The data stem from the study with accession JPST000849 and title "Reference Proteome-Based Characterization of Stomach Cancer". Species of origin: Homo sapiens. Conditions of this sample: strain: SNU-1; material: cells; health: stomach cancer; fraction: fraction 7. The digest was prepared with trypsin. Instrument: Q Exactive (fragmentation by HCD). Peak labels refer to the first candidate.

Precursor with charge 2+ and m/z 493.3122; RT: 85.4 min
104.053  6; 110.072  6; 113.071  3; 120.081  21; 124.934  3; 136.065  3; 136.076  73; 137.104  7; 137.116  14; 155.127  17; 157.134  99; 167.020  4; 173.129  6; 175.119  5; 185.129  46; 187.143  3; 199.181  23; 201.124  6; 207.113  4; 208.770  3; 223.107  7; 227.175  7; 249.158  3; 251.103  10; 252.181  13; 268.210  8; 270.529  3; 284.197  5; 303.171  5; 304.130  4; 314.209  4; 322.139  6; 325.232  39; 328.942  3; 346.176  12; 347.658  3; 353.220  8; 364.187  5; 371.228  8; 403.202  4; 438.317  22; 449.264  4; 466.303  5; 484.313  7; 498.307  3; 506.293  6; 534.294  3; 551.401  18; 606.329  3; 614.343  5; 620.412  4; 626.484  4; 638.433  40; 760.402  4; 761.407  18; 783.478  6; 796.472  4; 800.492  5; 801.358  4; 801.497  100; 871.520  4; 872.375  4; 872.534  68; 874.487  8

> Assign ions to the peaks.
155.127 = y1, 268.210 = y2, 325.232 = y3, 438.317 = y4, 551.401 = y5, 638.433 = y6, 801.497 = y7, 872.534 = y8, 185.129 = b2, 137.116 = y1-H2O, 157.134 = a2, 173.129 = int(SL-CO), 199.181 = int(LL-CO), 201.124 = int(SL), 223.107 = int(YS-CO), 227.175 = int(LL), 251.103 = int(YS), 284.197 = int(LLG), 304.130 = int(AYS-H2O), 314.209 = int(SLL), 322.139 = int(AYS), 346.176 = int(YSL-H2O), 364.187 = int(YSL), 371.228 = int(SLLG), 136.076 = Y immonium

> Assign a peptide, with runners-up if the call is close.
IAYSLLGLK(+8.01) (very strong)

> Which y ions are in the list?
y1, y2, y3, y4, y5, y6, y7 and y8.

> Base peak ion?
m/z 801.497: y7, the last 7 residues (YSLLGLK), charge 1+.

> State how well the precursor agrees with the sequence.
Calculated m/z 493.3122 implies an error of -0.1 ppm.

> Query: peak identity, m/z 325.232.
The signal at m/z 325.232 is annotated y3: the last 3 residues (GLK), charge 1+.